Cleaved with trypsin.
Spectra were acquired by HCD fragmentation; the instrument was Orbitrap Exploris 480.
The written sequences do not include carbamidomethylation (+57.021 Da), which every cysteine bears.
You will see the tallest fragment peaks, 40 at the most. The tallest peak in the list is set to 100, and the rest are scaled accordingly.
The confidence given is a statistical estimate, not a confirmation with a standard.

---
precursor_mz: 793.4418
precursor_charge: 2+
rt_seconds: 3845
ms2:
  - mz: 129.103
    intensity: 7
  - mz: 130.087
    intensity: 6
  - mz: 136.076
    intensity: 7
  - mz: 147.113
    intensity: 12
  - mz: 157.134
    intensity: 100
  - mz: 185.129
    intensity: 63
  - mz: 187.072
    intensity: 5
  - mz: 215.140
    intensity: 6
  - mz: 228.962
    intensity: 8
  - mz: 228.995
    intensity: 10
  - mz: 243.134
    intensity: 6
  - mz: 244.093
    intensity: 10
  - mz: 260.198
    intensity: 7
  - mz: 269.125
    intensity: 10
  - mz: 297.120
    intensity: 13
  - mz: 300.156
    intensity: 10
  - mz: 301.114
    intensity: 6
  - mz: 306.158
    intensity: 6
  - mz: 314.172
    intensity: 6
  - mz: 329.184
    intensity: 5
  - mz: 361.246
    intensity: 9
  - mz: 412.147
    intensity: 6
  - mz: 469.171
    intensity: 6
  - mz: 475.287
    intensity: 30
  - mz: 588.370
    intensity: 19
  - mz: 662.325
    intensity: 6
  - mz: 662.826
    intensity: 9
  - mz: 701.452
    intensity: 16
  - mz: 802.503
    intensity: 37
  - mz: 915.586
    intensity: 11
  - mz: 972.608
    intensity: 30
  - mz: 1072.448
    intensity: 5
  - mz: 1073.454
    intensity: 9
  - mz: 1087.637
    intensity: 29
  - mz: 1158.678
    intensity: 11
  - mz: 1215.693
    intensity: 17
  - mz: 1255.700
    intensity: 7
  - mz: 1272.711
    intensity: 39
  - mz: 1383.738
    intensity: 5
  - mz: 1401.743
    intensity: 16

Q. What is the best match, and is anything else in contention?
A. ALEGGADGLTLINTLK
Probability: 0.99

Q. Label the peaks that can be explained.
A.
- 129.10: y1-H2O
- 130.09: y1-NH3
- 147.11: y1
- 157.13: a2
- 185.13: b2
- 187.07: EG internal
- 215.14: LT internal
- 243.13: LE internal
- 244.09: EGG internal
- 260.20: y2
- 300.16: LEG internal
- 301.11: GGAD internal
- 314.17: b3
- 329.18: INT internal
- 361.25: y3
- 475.29: y4
- 588.37: y5
- 701.45: y6
- 802.50: y7
- 915.59: y8
- 972.61: y9
- 1087.64: y10
- 1158.68: y11
- 1215.69: y12
- 1255.70: y13-NH3
- 1272.71: y13
- 1383.74: y14-H2O
- 1401.74: y14

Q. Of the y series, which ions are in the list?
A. y1, y2, y3, y4, y5, y6, y7, y8, y9, y10, y11, y12, y13 and y14.

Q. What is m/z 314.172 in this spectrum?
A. The peak at m/z 314.172 belongs to b3, i.e. the first 3 residues (ALE), charge 1+.

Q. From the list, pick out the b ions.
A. b2 and b3.

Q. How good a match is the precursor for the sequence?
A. The expected m/z is 793.4434, making the error -2.0 ppm.